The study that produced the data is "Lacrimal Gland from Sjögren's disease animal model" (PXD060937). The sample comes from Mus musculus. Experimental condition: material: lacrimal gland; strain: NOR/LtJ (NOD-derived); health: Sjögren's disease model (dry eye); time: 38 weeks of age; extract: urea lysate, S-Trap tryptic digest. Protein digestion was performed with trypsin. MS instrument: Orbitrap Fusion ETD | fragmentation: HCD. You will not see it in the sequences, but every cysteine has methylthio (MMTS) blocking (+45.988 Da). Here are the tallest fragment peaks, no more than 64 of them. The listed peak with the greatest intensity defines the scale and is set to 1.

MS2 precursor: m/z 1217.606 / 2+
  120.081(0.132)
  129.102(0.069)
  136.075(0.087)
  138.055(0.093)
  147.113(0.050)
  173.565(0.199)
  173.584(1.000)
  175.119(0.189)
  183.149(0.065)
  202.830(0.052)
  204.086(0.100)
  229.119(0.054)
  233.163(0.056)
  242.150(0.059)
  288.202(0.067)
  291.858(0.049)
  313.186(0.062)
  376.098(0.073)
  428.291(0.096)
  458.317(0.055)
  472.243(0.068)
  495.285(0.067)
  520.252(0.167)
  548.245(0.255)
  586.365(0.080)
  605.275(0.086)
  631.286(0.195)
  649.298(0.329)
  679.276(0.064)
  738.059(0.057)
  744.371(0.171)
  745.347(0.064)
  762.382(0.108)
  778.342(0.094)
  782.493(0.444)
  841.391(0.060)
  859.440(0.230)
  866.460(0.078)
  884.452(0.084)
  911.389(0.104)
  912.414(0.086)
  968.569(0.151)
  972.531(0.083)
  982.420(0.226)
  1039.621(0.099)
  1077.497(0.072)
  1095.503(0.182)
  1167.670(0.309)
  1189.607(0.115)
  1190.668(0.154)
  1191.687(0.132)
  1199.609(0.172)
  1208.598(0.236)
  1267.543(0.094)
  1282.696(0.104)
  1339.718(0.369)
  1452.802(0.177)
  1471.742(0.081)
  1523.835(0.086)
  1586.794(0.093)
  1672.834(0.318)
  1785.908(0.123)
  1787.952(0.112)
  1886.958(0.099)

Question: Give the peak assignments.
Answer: 175.12 = y1 | 288.20 = y2 | 458.32 = y4 | 586.37 = y5 | 782.49 = y7 | 968.57 = y8 | 1039.62 = y9 | 1167.67 = y11 | 1282.70 = y12 | 1339.72 = y13 | 1452.80 = y14 | 1523.84 = y15 | 1672.83 = y16 | 1785.91 = y17 | 1886.96 = y18 | 548.25 = b5 | 649.30 = b6 | 762.38 = b7 | 911.39 = b8 | 982.42 = b9 | 1095.50 = b10 | 1267.54 = b12 | 884.45 = y17-H2O²⁺ | 631.29 = b6-H2O | 744.37 = b7-H2O | 745.35 = b7-NH3 | 1077.50 = b10-H2O | 520.25 = a5 | 1208.60 = precursor-H2O²⁺ | 242.15 = internal ALG

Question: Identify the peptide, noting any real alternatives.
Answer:
* (-17.03)-QIEGHTICALGDGAAWPVQGLIR	0.99

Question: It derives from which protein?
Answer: NADH dehydrogenase [ubiquinone] flavoprotein 1, mitochondrial (Ndufv1, Q91YT0), residues 418 to 440.